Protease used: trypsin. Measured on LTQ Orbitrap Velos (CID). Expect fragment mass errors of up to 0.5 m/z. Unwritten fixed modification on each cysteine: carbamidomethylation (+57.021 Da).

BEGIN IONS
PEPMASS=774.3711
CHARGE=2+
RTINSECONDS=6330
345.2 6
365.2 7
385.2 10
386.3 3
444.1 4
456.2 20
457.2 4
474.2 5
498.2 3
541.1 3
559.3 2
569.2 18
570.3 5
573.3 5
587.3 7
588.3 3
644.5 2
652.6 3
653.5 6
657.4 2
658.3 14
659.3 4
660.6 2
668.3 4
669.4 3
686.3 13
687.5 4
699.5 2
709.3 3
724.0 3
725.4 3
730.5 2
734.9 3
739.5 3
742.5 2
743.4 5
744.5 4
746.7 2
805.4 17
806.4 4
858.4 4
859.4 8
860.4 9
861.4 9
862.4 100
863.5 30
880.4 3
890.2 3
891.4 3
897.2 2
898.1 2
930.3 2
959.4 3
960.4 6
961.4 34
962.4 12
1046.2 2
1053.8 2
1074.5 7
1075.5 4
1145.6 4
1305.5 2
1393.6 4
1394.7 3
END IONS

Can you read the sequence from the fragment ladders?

In neutral form, the 2+ precursor at m/z 774.3711 has a mass of 1546.728 Da.

y series read C-terminus first; origin at water plus a proton (19.018):
y? 498.2: +479.2 = residues not identified by this step
y? 658.3: +160.1 = C(+57.02)
y? 805.4: +147.1 = F
y? 862.4: +57.0 = G
y? 961.4: +99.0 = V
y? 1074.5: +113.1 = L/I
y? 1145.6: +71.1 = A
y? 1305.5: +159.9 = C(+57.02)
Remaining mass between the last y ion and MH+: 242.2 = perhaps E + L/I, or K/Q + N (order unknown)

Reading the b ions from the N-terminus, with a proton (1.007) as the start:
b? 474.2: +473.2 = residues not identified by this step
b? 587.3: +113.1 = L/I
b? 686.3: +99.0 = V
b? 743.4: +57.1 = G
b? 1393.6: +650.2 = residues not identified by this step
Whole peptide (MH+, less water) minus the last b ion: 136.1 = residues not identified by this step

b 1393.6 plus y 498.2 differs from the neutral mass plus two protons by 343.1 = residues not identified by this step

Partial sequence: [242.2 Da]CALVGFC[343.1 Da][136.1 Da]. L is written for L/I.

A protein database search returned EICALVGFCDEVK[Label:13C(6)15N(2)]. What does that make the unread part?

Gap 242.2 -> EI (242.127)
Gap 343.1 -> DEV (343.138)
Gap 136.1 -> K[Label:13C(6)15N(2)] (136.109)
The peptide's calculated mass is 1546.725 Da.

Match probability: 99%
Peak identities: {"y4": 498.2, "y5": 658.3, "y6": 805.4, "y7": 862.4, "y8": 961.4, "y9": 1074.5, "y10": 1145.6, "y10(2+)": 573.3, "y11": 1305.5, "b4": 474.2, "b5": 587.3, "b6": 686.3, "b7": 743.4, "b12": 1393.6, "y3-H2O": 365.2, "b3-H2O": 385.2, "b4-H2O": 456.2, "b5-H2O": 569.2, "b6-H2O": 668.3, "b7-H2O": 725.4, "a5": 559.3, "b3-H2O isotope": 386.3, "b5 isotope": 588.3, "y5 isotope": 659.3, "b6 isotope": 687.5, "y6 isotope": 806.4, "y7 isotope": 863.5, "y8 isotope": 962.4, "y9 isotope": 1075.5, "b12 isotope": 1394.7}